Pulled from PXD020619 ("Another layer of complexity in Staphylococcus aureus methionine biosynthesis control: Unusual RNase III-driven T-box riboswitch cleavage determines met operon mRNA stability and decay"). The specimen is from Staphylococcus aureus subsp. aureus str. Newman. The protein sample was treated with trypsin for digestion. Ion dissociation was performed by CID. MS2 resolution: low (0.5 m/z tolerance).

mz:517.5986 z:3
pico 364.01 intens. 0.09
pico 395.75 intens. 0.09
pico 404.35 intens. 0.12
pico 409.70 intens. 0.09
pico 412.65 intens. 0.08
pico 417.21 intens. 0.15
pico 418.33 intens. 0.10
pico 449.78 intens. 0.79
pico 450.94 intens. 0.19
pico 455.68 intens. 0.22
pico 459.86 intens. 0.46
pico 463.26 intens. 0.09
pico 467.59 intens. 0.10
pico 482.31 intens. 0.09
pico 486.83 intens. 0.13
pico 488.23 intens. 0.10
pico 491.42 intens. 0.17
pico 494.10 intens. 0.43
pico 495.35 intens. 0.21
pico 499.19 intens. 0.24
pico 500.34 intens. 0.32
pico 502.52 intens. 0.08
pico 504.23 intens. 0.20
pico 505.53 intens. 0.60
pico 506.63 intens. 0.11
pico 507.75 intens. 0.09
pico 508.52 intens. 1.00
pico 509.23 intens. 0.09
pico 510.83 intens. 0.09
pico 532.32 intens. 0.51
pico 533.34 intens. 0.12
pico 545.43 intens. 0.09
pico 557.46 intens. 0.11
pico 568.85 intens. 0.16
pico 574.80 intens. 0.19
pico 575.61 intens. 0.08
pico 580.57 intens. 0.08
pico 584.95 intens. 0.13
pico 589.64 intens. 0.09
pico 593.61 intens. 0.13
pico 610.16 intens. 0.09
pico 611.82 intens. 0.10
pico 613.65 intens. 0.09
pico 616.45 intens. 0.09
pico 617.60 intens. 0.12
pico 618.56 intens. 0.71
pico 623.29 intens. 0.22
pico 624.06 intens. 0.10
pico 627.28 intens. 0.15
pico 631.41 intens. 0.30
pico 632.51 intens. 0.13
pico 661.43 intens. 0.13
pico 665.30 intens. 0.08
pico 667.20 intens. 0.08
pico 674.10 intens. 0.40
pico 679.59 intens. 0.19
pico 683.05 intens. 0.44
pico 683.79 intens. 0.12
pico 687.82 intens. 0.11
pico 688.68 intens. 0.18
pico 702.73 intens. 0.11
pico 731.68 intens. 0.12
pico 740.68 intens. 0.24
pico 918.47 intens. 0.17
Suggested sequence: ADESKFEQAKGNVK
Est. probability: 99%
Modified residues: none; Formula: C66H107N19O24; Precursor mass error: +0.2 ppm; Explained intensity: 21%; Cleavages seen: 9 of 13; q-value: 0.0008; Protein: UPF0337 protein SAV0840 (SAV0840, Q99VG5); Residues: 2-15; Protein's organism: Staphylococcus aureus; Order taken from the database: F6-E7, G11-K14
Assigned peaks:
| m/z | ion |
|---|---|
| 618.56 | y11(2+) |
| 683.05 | y12(2+) |
| 494.10 | y13(3+) |
| 740.68 | y13(2+) |
| 574.80 | y10(2+) |
| 417.21 | y4 |
| 404.35 | b7(2+) |
| 545.43 | y5 |
| 510.83 | y9(2+) |
| 616.45 | y6 |
| 412.65 | y11(3+) |